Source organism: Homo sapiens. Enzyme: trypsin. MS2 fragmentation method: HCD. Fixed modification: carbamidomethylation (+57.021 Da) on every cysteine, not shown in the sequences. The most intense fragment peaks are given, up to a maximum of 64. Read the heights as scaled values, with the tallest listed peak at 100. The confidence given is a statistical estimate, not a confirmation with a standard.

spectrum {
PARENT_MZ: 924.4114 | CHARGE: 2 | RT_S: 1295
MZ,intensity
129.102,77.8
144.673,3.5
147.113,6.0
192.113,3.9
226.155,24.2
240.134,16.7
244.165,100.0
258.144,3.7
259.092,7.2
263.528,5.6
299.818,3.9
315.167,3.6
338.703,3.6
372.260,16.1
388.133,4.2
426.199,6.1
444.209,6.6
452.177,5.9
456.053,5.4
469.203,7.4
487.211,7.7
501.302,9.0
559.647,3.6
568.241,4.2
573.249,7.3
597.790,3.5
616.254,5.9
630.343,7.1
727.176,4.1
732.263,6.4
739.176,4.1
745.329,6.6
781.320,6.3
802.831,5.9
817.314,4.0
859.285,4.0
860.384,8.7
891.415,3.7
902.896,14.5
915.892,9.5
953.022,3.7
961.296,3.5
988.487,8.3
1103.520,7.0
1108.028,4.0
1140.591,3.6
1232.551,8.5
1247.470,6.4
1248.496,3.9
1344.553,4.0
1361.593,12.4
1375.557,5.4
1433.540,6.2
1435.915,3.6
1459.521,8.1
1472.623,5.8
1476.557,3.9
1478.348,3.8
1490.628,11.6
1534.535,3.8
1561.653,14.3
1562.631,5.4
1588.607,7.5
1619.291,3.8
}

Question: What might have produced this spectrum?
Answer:
- [Carbamyl]-GEKEEEDKDDEEKPK [99%]

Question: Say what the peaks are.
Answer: y1 +K at 147.113, y2 +P at 244.165, y3 +K at 372.260, y4 +E at 501.302, y5 +E at 630.343, y7 +DD at 860.384, y8 +K at 988.487, y9 +D at 1103.520, y10 +E at 1232.551, y11 +E at 1361.593, y12 +E at 1490.628, b4 at 487.211, b5 +E at 616.254, b12 at 1476.557, b13++ +K at 802.831, y1-H2O at 129.102, y2-H2O at 226.155, y11-NH3 at 1344.553, y12-H2O at 1472.623, b4-H2O at 469.203, b12-NH3 at 1459.521, p-NH3++ at 915.892, int(EK-H2O) at 240.134, int(EK) at 258.144, int(EE) at 259.092, int(EEE) at 388.133

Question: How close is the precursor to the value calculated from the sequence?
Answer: The calculated m/z is 924.4107, so the error is +0.8 ppm.